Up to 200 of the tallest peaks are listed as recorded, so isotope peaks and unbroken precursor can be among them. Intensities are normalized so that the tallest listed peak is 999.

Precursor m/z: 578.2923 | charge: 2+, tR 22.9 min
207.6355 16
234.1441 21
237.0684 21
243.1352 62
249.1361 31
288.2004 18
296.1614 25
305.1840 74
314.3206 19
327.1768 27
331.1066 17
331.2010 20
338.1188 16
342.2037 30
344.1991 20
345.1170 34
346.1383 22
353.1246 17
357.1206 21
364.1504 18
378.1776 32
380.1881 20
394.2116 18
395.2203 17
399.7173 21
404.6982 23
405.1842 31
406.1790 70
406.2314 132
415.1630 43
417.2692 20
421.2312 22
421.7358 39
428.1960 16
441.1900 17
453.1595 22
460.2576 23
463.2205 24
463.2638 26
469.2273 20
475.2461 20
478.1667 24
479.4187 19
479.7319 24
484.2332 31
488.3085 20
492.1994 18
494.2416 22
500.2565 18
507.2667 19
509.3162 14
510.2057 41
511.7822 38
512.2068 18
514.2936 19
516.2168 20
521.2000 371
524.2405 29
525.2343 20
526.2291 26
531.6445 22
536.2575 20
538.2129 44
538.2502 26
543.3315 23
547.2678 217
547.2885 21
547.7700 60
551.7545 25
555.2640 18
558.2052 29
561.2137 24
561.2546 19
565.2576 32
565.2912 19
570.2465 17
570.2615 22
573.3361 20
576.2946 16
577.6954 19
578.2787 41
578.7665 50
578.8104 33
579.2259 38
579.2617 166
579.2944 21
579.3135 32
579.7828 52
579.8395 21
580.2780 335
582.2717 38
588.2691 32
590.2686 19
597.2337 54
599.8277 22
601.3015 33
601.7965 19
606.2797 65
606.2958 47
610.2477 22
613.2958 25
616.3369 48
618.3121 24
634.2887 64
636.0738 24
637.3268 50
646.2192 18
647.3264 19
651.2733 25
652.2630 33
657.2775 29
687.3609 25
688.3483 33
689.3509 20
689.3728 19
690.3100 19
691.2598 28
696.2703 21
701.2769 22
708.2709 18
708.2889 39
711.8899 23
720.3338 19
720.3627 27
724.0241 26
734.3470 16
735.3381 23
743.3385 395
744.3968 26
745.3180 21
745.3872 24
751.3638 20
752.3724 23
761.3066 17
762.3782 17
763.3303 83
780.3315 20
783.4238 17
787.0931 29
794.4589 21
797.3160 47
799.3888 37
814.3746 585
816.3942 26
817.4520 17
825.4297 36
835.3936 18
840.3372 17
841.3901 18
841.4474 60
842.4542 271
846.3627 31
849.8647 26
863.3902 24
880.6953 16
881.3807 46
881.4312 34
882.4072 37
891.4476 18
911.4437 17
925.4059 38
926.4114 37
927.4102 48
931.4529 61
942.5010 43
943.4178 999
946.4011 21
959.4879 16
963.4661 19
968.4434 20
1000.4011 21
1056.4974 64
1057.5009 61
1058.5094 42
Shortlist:
#1 VIEAYC[+71.0371]TSAK	99%
Chemical formula: C50H82N12O17S
Theoretical neutral mass: 1154.5642 Da
Intensity explained: 37%
Cleavages seen: 7 of 9
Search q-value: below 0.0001
Protein's organism: Homo sapiens
Observed mass: 1154.570 Da
Residues whose order the peaks leave open: S8-K10
Peak identities: [(243.1352, "internal IE"), (305.1840, "y3"), (338.1188, "internal YC[+71.0371]"), (342.2037, "b3"), (346.1383, "internal EAY-H2O"), (364.1504, "internal EAY"), (406.2314, "y4"), (510.2057, "internal AYC[+71.0371]T"), (576.2946, "b5"), (580.2780, "y5"), (743.3385, "y6"), (814.3746, "y7"), (925.4059, "y8-H2O"), (926.4114, "y8-H2O M+1"), (943.4178, "y8"), (1056.4974, "y9"), (1057.5009, "y9 M+1"), (1058.5094, "y9 M+2")]

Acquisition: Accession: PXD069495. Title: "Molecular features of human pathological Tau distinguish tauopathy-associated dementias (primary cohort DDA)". The sample material stems from Homo sapiens. Sample conditions: material: cerebral cortex; clinical group: chronic traumatic encephalopathy; extract: sarkosyl-insoluble fraction. The digesting enzyme was trypsin. The mass spectrometer was timsTOF Pro.